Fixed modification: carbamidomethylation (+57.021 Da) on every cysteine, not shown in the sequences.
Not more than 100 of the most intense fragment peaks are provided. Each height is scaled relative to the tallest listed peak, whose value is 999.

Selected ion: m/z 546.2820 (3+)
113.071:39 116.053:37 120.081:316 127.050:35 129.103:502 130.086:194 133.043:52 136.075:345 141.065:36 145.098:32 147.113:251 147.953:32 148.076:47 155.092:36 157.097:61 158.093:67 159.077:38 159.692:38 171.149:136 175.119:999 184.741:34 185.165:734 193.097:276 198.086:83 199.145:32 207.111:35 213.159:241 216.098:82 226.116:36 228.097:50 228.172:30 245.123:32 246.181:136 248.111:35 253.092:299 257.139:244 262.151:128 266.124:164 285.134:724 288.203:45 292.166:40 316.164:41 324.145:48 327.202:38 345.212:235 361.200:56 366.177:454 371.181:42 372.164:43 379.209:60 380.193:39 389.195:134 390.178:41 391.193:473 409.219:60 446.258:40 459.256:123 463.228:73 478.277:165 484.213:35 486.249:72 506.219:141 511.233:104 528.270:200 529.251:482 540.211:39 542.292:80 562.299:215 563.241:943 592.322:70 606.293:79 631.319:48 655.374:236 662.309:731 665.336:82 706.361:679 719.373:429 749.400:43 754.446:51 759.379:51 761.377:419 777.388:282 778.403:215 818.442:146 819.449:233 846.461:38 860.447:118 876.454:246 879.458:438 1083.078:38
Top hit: DHLPVSQVVVGDTDR (firm, 99%)
Modifications: none; Explained intensity: 37%; Backbone bonds with an ion: 11 of 14; Protein match: Contactin-associated protein-like 2 (CNTNAP2, Q9UHC6); Position in protein: 763-777; Protein's organism: Homo sapiens; Neutral mass: 1635.824 Da; Order taken from the database: D1-H2, S6-Q7, T13-D14
Peak assignments: y1+ = 175.119, y3+ = 391.193, y4+ = 506.219, y5+ = 563.241, y6+ = 662.309, y7+ = 761.377, y8+ = 860.447, b2+ = 253.092, b2++ = 127.050, b3+ = 366.177, b4+ = 463.228, b5+ = 562.299, b7+ = 777.388, b7++ = 389.195, b8+ = 876.454, y1-NH3+ = 158.093, b6-H2O+ = 631.319, b6-H2O++ = 316.164, b7-H2O+ = 759.379, b7-H2O++ = 380.193, b13-H2O++ = 665.336, internal-QVV = 327.202

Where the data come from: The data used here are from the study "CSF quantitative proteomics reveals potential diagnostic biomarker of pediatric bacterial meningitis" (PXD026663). The material is from Homo sapiens. Experimental condition: material: cerebrospinal fluid. Protein digestion was performed with trypsin. Measurements were performed with Q Exactive as the instrument. Multiply charged fragments may be listed at their singly charged m/z, since the data were charge-deconvoluted.